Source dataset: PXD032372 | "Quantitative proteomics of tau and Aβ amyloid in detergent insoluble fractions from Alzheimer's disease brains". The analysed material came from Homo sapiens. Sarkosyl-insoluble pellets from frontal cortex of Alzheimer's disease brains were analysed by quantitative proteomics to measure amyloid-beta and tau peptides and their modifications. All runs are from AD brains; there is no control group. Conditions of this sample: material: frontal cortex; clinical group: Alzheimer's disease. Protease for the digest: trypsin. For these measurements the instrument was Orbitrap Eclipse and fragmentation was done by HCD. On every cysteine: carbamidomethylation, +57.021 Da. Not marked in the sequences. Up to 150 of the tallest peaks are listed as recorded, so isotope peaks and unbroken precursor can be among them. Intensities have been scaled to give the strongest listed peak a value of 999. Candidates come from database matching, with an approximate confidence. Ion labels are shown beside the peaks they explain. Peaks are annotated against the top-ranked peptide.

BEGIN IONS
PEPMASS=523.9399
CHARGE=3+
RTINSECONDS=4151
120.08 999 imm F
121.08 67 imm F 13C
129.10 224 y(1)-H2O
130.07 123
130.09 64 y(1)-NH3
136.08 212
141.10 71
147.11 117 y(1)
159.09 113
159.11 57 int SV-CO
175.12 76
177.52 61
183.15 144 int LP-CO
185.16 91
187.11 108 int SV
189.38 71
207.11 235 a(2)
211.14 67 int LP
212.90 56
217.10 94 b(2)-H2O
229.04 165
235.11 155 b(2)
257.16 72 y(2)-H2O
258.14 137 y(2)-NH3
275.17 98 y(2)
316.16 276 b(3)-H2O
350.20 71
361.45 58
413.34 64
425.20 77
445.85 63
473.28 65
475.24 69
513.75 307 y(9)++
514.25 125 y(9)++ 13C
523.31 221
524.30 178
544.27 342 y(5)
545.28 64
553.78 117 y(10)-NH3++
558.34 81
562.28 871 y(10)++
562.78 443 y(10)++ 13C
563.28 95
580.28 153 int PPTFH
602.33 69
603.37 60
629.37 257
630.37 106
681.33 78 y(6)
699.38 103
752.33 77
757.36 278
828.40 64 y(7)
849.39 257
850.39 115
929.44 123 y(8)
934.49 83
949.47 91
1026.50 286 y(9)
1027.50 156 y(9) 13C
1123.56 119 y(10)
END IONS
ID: FSVLPPTFHPGDQK (confident, 99%)
PTMs: none; Calculated mass: 1568.7987 Da; Matched intensity: 63%; Bond coverage: 9 of 13; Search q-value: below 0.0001; Source protein: Receptor-type tyrosine-protein phosphatase S (PTPRS, Q13332); Position in protein: 1213-1226